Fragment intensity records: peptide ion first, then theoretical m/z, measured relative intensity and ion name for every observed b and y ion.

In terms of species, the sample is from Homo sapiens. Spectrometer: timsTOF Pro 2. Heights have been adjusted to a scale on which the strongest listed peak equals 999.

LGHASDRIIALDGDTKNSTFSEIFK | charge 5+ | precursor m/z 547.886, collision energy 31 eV
294.1812,999 y2
308.1717,465 b3
407.2653,592 y3
425.7301,604 b8 2+
482.2722,834 b9 2+
517.7907,719 b10 2+
536.3079,617 y4
574.3328,827 b11 2+
623.3399,274 y5
631.8462,191 b12 2+
651.3405,356 y11 2+
660.3569,802 b13 2+
770.4083,337 y6
958.4880,64 y8
963.5370,484 b9
1034.5741,204 b10
1072.5310,585 y9

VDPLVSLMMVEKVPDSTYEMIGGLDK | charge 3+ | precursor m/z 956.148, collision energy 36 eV
375.2238,362 y3
432.2453,675 y4
489.2668,549 y5
524.3079,428 b5
602.3508,631 y6
611.3399,428 b6
671.8591,587 b12 2+
713.3320,999 y13 2+
721.3933,697 b13 2+
724.4240,401 b7
733.3913,368 y7
762.8661,692 y14 2+
769.9197,478 b14 2+
826.9136,560 y15 2+
855.4645,362 b8
862.4339,373 y8
870.9492,724 b16 2+
891.4349,483 y16 2+
921.4730,521 b17 2+
940.9691,126 y17 2+
986.5049,340 b9
1006.4894,467 y18 2+
1025.4972,516 y9
1072.0096,494 y19 2+
1085.5734,274 b10
1126.5449,406 y10
1128.5516,664 y20 2+
1133.0463,110 b20 2+
1172.0676,884 y21 2+
1189.5883,505 b21 2+
1213.5769,335 y11
1214.6160,291 b11
1221.6019,604 y22 2+
1326.6703,483 y24 2+
1328.6039,263 y12
1342.7109,285 b12
1384.1837,483 y25 2+
1425.6566,494 y13
1441.7793,379 b13

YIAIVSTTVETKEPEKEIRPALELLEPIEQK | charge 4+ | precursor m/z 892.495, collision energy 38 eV
275.1714,366 y2
277.1547,689 b2
307.6790,570 y5 2+
348.1918,760 b3
461.2758,633 b4
517.2980,285 y4
560.3442,366 b5
614.3508,359 y5
647.3763,250 b6
690.3926,148 y12 2+
743.3934,260 y6
748.4240,496 b7
824.9852,366 y14 2+
831.4352,295 b15 2+
856.4775,253 y7
895.4827,447 b16 2+
948.5400,352 b9
960.0040,179 b17 2+
969.5615,172 y8
1018.0753,436 y17 2+
1066.6017,274 y18 2+
1077.5826,42 b10
1098.6041,999 y9
1131.1230,334 y19 2+
1435.7679,239 b13

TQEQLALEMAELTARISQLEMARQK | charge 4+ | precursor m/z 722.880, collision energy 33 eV
230.1135,454 b2
359.1561,593 b3
438.2420,442 y7 2+
487.2147,545 b4
502.2713,354 y8 2+
502.3096,354 y4
600.2988,788 b5
602.3293,342 y10 2+
633.3501,673 y5
671.3359,366 b6
680.3799,374 y11 2+
715.8984,521 y12 2+
762.3927,406 y6
766.4223,740 y13 2+
784.4199,342 b7
822.9644,999 y14 2+
843.4300,589 b15 2+
875.4767,299 y7
887.4857,438 y15 2+
913.4625,501 b8
923.0042,812 y16 2+
943.4880,494 b17 2+
988.5244,959 y17 2+
1003.5353,358 y8
1044.5031,44 b9
1053.0458,486 y18 2+
1090.5674,195 y9
1109.5878,478 y19 2+
1128.5807,283 b20 2+
1145.1063,458 y20 2+
1201.6483,466 y21 2+
1203.6514,295 y10
1244.5828,263 b11
1265.6776,283 y22 2+

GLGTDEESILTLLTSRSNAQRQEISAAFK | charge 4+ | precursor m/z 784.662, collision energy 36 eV
228.1343,363 b3
294.1812,642 y2
444.2089,441 b5
573.2515,664 b6
702.2941,558 b7
803.4265,999 y14 2+
897.4663,363 y16 2+
980.0051,50 b19 2+
1010.5504,441 y18 2+
1061.0742,653 y19 2+

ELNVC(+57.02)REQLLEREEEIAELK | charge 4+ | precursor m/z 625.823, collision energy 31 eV
260.1969,803 y2
357.1768,890 b3
460.2766,594 y4
616.2759,166 b5
679.8618,528 y11 2+
702.4033,999 y6
736.4037,890 y12 2+

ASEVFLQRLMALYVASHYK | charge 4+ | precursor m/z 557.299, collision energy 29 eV
605.3042,651 y5
704.3726,999 y6
790.4243,492 y13 2+
846.9608,492 b15 2+
867.4359,98 y7
920.5005,288 y15 2+
980.5200,242 y8
1175.6241,469 b10

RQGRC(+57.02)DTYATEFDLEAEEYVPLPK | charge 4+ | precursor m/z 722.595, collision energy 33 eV
244.1656,407 y2
357.2496,137 y3
454.3024,540 y4
553.3708,579 y5
554.7513,189 b9 2+
605.2751,200 b10 2+
669.7964,999 b11 2+
716.4341,238 y6
743.3306,449 b12 2+
800.8441,768 b13 2+
845.4767,270 y7
857.3861,508 b14 2+
921.9074,554 b15 2+
957.4260,309 b16 2+
974.5193,266 y8
1021.9473,284 b17 2+
1045.5564,396 y9
1058.0121,319 y18 2+
1086.4685,270 b18 2+
1168.0002,256 b19 2+
1174.5990,32 y10
1217.5344,214 b20 2+